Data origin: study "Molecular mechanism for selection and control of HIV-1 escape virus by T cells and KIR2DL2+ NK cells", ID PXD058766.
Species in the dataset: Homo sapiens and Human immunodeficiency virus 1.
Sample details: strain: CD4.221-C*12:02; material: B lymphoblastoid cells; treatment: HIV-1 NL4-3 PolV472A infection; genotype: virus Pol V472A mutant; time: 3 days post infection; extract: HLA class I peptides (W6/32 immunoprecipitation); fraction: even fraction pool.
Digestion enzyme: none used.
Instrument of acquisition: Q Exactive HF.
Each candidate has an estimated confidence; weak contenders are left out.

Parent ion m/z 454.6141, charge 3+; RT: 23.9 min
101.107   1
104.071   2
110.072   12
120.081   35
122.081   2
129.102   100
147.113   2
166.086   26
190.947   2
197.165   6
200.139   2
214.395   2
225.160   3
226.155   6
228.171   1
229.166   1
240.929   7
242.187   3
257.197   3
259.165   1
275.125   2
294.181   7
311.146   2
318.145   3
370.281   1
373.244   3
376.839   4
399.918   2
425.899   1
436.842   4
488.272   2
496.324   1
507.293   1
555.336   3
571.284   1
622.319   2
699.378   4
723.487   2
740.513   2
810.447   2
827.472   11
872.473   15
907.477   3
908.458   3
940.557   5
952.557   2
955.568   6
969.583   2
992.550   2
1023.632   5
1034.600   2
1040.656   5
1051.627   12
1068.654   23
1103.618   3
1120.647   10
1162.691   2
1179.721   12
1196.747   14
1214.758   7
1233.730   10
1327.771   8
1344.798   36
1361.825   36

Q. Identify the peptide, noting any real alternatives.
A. KIKKNKDNVKF
Match confidence: very high, 99%

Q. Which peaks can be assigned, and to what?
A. a1 101.107; imm F 120.081; y1 166.086; b2-NH3 225.160; b2 242.187; y2 294.181; b3 370.281; y8-NH3²⁺ 488.272; y4 507.293; y5 622.319; b6-NH3 723.487; b6 740.513; b8-NH3 952.557; b8 969.583; y8 992.550; a9 1040.656; b9-NH3 1051.627; b9 1068.654; y9-NH3 1103.618; y9 1120.647; b10-NH3 1179.721; b10 1196.747; y10 1233.730; precursor 1361.825

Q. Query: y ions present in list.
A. y1, y2, y4, y5, y8, y9 and y10.

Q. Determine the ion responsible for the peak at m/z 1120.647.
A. The m/z 1120.647 peak is y9, meaning the last 9 residues (KKNKDNVKF), charge 1+.

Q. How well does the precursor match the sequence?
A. Calc. m/z 454.6136, error +1.0 ppm.